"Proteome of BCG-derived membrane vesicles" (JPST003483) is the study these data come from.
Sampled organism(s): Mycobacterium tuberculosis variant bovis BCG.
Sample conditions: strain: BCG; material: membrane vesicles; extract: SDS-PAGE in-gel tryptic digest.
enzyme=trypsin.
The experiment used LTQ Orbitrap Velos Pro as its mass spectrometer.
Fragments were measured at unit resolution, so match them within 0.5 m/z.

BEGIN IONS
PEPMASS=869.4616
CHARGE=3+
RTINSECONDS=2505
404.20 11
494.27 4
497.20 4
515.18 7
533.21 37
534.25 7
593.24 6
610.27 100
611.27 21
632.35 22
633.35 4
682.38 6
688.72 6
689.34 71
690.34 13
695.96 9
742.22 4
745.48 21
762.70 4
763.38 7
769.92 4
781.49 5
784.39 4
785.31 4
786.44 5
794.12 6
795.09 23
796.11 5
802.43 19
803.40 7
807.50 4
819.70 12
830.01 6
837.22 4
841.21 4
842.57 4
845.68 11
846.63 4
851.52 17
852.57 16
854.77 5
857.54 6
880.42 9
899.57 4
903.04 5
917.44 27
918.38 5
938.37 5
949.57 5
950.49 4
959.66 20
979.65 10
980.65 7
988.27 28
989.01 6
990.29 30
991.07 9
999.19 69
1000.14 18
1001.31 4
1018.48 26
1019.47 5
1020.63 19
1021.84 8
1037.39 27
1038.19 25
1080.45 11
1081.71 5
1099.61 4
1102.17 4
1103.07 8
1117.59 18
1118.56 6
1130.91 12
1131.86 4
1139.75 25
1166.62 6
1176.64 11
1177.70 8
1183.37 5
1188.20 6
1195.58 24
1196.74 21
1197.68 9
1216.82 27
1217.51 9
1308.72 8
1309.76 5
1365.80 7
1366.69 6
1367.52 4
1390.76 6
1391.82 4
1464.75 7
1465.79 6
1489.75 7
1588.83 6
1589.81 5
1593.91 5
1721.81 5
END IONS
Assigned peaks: {"404.20": "y(3)+", "533.21": "y(4)+", "632.35": "y(5)+", "689.34": "y(6)+", "802.43": "y(7)+", "917.44": "y(8)+", "1018.48": "y(9)+", "1117.59": "y(10)+", "794.12": "y(15)++", "999.19": "y(19)++", "1139.75": "y(22)++", "497.20": "b(5)+", "610.27": "b(6)+", "949.57": "b(9)+", "1020.63": "b(10)+", "1176.64": "b(12)+", "1390.76": "b(14)+", "695.96": "b(14)++", "1489.75": "b(15)+", "745.48": "b(15)++", "1588.83": "b(16)+", "795.09": "b(16)++", "845.68": "b(17)++", "903.04": "b(18)++", "959.66": "b(19)++", "988.27": "b(20)++", "1037.39": "b(21)++", "1102.17": "b(22)++", "1216.82": "b(24)++", "784.39": "y(7)-H2O+", "1099.61": "y(10)-H2O+", "990.29": "y(19)-H2O++", "593.24": "b(6)-NH3+", "534.25": "y(4)+ M+1", "611.27": "b(6)+ M+1", "633.35": "y(5)+ M+1", "803.40": "y(7)+ M+1", "918.38": "y(8)+ M+1", "1019.47": "y(9)+ M+1", "1118.56": "y(10)+ M+1", "1177.70": "b(12)+ M+1", "1391.82": "b(14)+ M+1", "1589.81": "b(16)+ M+1"}
Possible identities:
  VNDPALPELAGVDVVVTDLGVEQTR (prob. 0.99)
Modified residues: none; Formula: C113H188N30O40; Calculated monoisotopic mass: 2605.3599 Da; Precursor error: +1.2 ppm; Intensity explained: 64%; Bonds covered: 16 of 24; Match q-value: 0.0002; Measured neutral mass: 2605.363 Da; Residues the ladder does not order: V1-D3, P4-A5, P7-L9, G11-V12, D13-V14, Q23-T24